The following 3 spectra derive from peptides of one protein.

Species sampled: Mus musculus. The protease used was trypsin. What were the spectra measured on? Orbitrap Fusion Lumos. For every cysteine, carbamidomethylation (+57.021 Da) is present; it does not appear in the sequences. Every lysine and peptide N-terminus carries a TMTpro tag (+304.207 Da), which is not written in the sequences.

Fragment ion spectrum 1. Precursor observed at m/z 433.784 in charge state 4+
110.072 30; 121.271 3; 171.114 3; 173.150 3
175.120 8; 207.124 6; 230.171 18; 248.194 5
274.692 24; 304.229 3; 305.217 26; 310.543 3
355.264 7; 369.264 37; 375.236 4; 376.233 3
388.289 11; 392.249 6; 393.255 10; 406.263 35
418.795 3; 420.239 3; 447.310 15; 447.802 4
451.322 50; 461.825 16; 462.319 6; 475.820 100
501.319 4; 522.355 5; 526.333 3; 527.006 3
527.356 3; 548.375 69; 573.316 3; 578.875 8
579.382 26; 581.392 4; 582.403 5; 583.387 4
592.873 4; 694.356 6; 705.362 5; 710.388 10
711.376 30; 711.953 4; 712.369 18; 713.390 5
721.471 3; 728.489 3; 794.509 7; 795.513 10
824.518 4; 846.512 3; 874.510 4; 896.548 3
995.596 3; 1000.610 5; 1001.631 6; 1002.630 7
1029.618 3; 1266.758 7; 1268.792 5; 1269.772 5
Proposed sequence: KVGGPHPK 0.99
Ions assigned:
* 110.072 = imm H
* 274.692 = y(2)(2+)
* 305.217 = intact tag
* 369.264 = b(1)(2+)
* 418.795 = b(2)(2+)
* 447.310 = b(3)(2+)
* 451.322 = y(1)
* 475.820 = b(4)(2+)
* 548.375 = y(2)
* 592.873 = b(6)(2+)
* 995.596 = y(7)

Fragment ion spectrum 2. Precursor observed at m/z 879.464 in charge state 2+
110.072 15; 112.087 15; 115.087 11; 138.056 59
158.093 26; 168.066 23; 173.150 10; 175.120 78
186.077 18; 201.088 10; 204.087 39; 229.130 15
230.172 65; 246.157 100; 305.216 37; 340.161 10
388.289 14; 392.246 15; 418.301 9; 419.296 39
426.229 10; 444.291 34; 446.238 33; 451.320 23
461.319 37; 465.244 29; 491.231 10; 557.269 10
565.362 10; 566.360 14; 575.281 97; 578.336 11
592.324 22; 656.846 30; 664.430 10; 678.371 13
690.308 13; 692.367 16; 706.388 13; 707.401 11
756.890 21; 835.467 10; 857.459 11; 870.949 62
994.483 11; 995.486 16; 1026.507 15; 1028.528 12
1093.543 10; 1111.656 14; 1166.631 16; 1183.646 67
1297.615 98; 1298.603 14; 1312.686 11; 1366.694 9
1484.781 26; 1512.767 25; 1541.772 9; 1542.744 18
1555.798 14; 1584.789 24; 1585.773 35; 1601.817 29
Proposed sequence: RPYFTVDEAEAR 0.99
Ions assigned:
* 112.087 = imm R-NH3
* 158.093 = y(1)-NH3
* 175.120 = y(1)
* 201.088 = EA internal
* 229.130 = y(2)-NH3
* 246.157 = y(2)
* 305.216 = intact tag
* 446.238 = y(4)
* 461.319 = b(1)
* 557.269 = y(5)-H2O
* 575.281 = y(5)
* 592.324 = b(7)(2+)
* 656.846 = b(8)(2+)
* 690.308 = y(6)
* 692.367 = b(9)(2+)
* 756.890 = b(10)(2+)
* 870.949 = precursor-NH3(2+)
* 1166.631 = b(7)-NH3
* 1183.646 = b(7)
* 1297.615 = y(11)
* 1312.686 = b(8)
* 1366.694 = b(9)-NH3
* 1484.781 = a(10)
* 1512.767 = b(10)
Another precursor seems to contribute: CLQGACVVNK [z=2] - y(1) 451.320, y(2) 565.362, y(3) 664.430, b(3) 706.388, b(6) 994.483, b(7) 1093.543

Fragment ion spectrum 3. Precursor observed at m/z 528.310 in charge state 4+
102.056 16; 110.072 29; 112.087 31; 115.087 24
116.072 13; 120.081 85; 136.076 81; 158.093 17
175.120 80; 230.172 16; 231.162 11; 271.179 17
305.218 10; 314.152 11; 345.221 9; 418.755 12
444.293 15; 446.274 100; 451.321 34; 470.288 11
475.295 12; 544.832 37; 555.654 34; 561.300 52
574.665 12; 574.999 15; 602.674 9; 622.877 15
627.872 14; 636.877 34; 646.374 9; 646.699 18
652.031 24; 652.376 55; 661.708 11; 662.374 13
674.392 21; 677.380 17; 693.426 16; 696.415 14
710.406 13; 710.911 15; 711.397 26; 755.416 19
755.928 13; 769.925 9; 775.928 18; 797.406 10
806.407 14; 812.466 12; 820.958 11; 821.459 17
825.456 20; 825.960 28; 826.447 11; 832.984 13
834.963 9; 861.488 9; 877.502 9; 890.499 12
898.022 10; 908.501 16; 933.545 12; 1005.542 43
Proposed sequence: RVEFLRPSFIDGTIR 0.99
Ions assigned:
* 102.056 = imm E
* 112.087 = imm R-NH3
* 120.081 = imm F
* 158.093 = y(1)-NH3
* 175.120 = y(1)
* 231.162 = b(1)(2+)
* 271.179 = y(2)-NH3
* 305.218 = intact tag
* 345.221 = b(3)(2+)
* 418.755 = b(4)(2+)
* 446.274 = y(4)
* 475.295 = b(5)(2+)
* 544.832 = b(6)-NH3(2+)
* 555.654 = b(11)(3+)
* 561.300 = y(5)
* 574.665 = b(12)(3+)
* 574.999 = b(12)(3+)+i
* 636.877 = b(8)-NH3(2+)
* 674.392 = y(6)
* 710.406 = b(9)-NH3(2+)
* 710.911 = b(9)-NH3(2+)+i
* 711.397 = y(12)(2+)
* 775.928 = y(13)(2+)
* 821.459 = y(7)
* 825.456 = y(14)(2+)
* 825.960 = y(14)(2+)+i
* 832.984 = b(11)(2+)
* 861.488 = b(12)(2+)
* 908.501 = y(8)
* 1005.542 = y(9)

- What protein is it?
  Nectin-1 (Nectin1, Q9JKF6).

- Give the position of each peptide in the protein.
  RVEFLRPSFIDGTIR (96-110), KVGGPHPK (450-457), RPYFTVDEAEAR (464-475).

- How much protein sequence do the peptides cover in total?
  35 of 515 residues, which is 7%.